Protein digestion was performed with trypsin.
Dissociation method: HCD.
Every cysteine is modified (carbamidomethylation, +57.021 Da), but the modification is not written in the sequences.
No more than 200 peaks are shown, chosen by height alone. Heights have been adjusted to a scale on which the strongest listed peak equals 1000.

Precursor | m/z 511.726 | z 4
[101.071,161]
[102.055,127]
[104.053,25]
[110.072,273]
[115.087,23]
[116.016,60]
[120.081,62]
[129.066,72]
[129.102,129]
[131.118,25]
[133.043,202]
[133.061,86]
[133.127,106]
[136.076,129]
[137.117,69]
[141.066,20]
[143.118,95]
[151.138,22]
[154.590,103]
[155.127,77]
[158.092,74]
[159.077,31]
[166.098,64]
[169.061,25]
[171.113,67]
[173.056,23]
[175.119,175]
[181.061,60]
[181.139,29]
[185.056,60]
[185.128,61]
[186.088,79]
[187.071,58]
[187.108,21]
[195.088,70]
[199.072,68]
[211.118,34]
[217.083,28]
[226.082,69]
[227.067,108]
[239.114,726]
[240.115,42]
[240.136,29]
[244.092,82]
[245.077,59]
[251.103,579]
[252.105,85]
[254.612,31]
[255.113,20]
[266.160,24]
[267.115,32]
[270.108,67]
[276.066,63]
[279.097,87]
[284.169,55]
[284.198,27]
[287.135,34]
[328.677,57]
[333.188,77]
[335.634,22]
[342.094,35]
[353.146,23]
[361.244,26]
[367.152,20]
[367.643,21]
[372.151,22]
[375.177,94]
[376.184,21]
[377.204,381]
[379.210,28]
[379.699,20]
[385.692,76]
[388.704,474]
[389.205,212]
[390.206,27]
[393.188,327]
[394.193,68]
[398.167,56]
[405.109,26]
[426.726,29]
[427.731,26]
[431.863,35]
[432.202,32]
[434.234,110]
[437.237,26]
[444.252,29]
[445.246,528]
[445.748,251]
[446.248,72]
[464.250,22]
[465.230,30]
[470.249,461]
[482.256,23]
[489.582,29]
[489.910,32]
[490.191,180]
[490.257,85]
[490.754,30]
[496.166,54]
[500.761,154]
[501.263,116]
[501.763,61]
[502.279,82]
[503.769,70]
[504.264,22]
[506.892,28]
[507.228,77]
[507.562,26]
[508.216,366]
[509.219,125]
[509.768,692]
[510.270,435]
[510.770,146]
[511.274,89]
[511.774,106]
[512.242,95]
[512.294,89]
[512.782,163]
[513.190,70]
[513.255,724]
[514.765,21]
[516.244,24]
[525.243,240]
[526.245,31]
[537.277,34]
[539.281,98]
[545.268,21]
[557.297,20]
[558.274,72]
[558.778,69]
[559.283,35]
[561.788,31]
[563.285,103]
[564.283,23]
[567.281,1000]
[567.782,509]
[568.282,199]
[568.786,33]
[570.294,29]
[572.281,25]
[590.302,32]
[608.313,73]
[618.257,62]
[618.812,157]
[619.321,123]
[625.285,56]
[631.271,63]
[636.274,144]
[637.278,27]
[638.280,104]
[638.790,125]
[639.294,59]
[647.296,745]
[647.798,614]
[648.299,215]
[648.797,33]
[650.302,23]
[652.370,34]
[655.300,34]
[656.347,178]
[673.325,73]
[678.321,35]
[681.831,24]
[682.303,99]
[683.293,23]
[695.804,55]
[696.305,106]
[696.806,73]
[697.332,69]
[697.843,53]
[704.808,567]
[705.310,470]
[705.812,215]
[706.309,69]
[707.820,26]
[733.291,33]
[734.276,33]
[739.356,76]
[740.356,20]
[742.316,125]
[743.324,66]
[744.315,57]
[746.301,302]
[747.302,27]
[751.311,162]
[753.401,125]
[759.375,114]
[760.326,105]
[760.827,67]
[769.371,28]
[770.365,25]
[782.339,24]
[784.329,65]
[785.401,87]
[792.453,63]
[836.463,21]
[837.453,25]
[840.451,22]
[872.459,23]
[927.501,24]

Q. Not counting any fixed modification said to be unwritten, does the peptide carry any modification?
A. Nope.

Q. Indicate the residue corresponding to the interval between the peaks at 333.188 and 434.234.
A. The distance between the peaks is 101.046, which fits the residue mass of threonine (T), 101.048.

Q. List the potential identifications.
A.
  HTPGDQDCDELGRETGTR (almost certain, 99%)

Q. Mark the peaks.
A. 175.12: y1, 333.19: y3, 434.23: y4, 388.70: y7++, 445.25: y8++, 509.77: y9++, 567.28: y10++, 647.30: y11++, 431.86: y11+++, 704.81: y12++, 239.11: b2, 393.19: b4, 508.22: b5, 254.61: b5++, 636.27: b6, 158.09: y1-NH3, 545.27: y5-H2O, 759.38: y7-NH3, 379.70: y7-H2O++, 872.46: y8-NH3, 500.76: y9-H2O++, 558.27: y10-H2O++, 695.80: y12-H2O++, 760.33: y13-NH3++, 375.18: b4-H2O, 618.26: b6-H2O, 733.29: b7-H2O, 734.28: b7-NH3, 367.15: b7-H2O++, 367.64: b7-NH3++, 211.12: a2, 141.07: internal TG-H2O, 143.12: internal LG-CO, 159.08: internal TG, 171.11: internal LG, 173.06: internal GD, 217.08: internal DE-CO, 227.07: internal DE-H2O, 244.09: internal DQ, 245.08: internal DE, 270.11: internal PGD, 276.07: internal DC, 398.17: internal PGDQ, 405.11: internal CDE, 513.19: internal PGDQD, 101.07: immonium Q, 102.06: immonium E, 110.07: immonium H, 133.04: immonium C(cam), 240.12: b2 isotope, 255.11: b5++ isotope, 376.18: b4-H2O isotope, 389.21: y7++ isotope, 394.19: b4 isotope, 445.75: y8++ isotope, 446.25: y8++ 2nd isotope, 501.26: y9-H2O++ isotope, 501.76: y9-H2O++ 2nd isotope, 509.22: b5 isotope, 510.27: y9++ isotope, 510.77: y9++ 2nd isotope, 511.27: y9++ 3rd isotope, 558.78: y10-H2O++ isotope, 559.28: y10-H2O++ 2nd isotope, 567.78: y10++ isotope, 568.28: y10++ 2nd isotope, 568.79: y10++ 3rd isotope, 637.28: b6 isotope, 647.80: y11++ isotope, 648.30: y11++ 2nd isotope, 648.80: y11++ 3rd isotope, 705.31: y12++ isotope, 705.81: y12++ 2nd isotope, 706.31: y12++ 3rd isotope, 760.83: y13-NH3++ isotope

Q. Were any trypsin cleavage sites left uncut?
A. The count is 1, after R13.

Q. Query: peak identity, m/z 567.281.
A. You are looking at y10++ at m/z 567.281, which corresponds to the last 10 residues (DELGRETGTR), charge 2+.

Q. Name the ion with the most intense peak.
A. The peak at m/z 567.281 is the ion y10++, which here means the last 10 residues (DELGRETGTR), charge 2+.

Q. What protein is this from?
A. Chromosome transmission fidelity protein 8 homolog (CHTF8, P0CG13), residues 76 to 93.